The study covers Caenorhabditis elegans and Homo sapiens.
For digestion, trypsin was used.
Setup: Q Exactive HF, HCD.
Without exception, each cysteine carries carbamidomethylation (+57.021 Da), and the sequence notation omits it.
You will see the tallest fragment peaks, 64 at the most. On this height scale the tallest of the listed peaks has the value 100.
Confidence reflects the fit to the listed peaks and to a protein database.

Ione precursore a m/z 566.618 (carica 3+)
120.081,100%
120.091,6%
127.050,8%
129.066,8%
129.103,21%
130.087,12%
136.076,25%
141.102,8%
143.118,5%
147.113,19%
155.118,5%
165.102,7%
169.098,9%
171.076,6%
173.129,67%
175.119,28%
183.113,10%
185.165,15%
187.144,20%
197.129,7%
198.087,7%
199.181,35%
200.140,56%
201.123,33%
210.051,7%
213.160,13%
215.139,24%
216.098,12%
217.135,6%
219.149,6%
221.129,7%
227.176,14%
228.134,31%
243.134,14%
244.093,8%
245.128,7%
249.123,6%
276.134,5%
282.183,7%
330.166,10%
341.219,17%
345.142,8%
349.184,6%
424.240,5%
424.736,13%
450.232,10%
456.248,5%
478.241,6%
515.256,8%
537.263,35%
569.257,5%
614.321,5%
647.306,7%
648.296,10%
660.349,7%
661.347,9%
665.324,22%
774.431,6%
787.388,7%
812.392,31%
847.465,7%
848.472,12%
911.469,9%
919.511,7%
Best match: SLELTNEVFQSTSSR
Estimated confidence: 0.99
Mods: none; Molecular formula: C71H116N20O28; Monoisotopic mass: 1696.8268 Da; Explained intensity: 53%
Fragment assignments:
120.081,100% "imm. F"
120.091,6% "?"
127.050,8% "?"
129.066,8% "?"
129.103,21% "?"
130.087,12% "?"
136.076,25% "?"
141.102,8% "?"
143.118,5% "?"
147.113,19% "?"
155.118,5% "?"
165.102,7% "?"
169.098,9% "?"
171.076,6% "?"
173.129,67% "a2"
175.119,28% "y1"
183.113,10% "b2-H2O"
185.165,15% "?"
187.144,20% "int. LT-CO"
197.129,7% "int. LT-H2O"
198.087,7% "int. TN-H2O"
199.181,35% "?"
200.140,56% "?"
201.123,33% "b2"
210.051,7% "?"
213.160,13% "?"
215.139,24% "int. LT"
216.098,12% "int. TN"
217.135,6% "?"
219.149,6% "?"
221.129,7% "?"
227.176,14% "?"
228.134,31% "?"
243.134,14% "int. LE"
244.093,8% "int. NE"
245.128,7% "y2-NH3"
249.123,6% "?"
276.134,5% "int. FQ"
282.183,7% "?"
330.166,10% "b3"
341.219,17% "?"
345.142,8% "int. TNE"
349.184,6% "y3"
424.240,5% "?"
424.736,13% "?"
450.232,10% "y4"
456.248,5% "?"
478.241,6% "?"
515.256,8% "?"
537.263,35% "y5"
569.257,5% "y10-NH3++"
614.321,5% "?"
647.306,7% "y6-H2O"
648.296,10% "y6-NH3"
660.349,7% "?"
661.347,9% "?"
665.324,22% "y6"
774.431,6% "?"
787.388,7% "b7"
812.392,31% "y7"
847.465,7% "?"
848.472,12% "?"
911.469,9% "y8"
919.511,7% "?"